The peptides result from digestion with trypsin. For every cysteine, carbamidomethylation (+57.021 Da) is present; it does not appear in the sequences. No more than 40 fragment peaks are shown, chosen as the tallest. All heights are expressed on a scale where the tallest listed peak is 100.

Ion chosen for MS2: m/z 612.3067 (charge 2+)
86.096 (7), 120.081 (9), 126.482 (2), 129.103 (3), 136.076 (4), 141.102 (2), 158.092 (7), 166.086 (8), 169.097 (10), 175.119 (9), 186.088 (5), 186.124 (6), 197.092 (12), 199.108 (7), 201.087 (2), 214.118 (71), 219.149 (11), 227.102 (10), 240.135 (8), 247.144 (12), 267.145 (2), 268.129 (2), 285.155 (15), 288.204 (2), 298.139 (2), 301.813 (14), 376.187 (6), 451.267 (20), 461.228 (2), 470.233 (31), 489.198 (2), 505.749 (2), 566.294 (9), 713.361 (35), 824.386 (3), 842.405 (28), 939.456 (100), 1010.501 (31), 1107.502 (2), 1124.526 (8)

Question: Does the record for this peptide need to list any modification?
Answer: No, there is none to report.

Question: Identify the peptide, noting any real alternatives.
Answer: {"VNAPEFDYLR": "secure"}

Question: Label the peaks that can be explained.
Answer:
L/I immonium	86.10
F immonium	120.08
Y immonium	136.08
internal AP-CO	141.10
y1-NH3	158.09
internal AP	169.10
y1	175.12
internal NA	186.09
a2	186.12
b2-NH3	197.09
internal PE-CO	199.11
b2	214.12
internal PE	227.10
b3-H2O	267.15
b3-NH3	268.13
b3	285.16
y2	288.20
internal APE	298.14
y3	451.27
y7-H2O^2+	461.23
y7^2+	470.23
internal PEFD	489.20
y8^2+	505.75
y4	566.29
y5	713.36
y6-H2O	824.39
y6	842.41
y7	939.46
y8	1010.50
y9-NH3	1107.50
y9	1124.53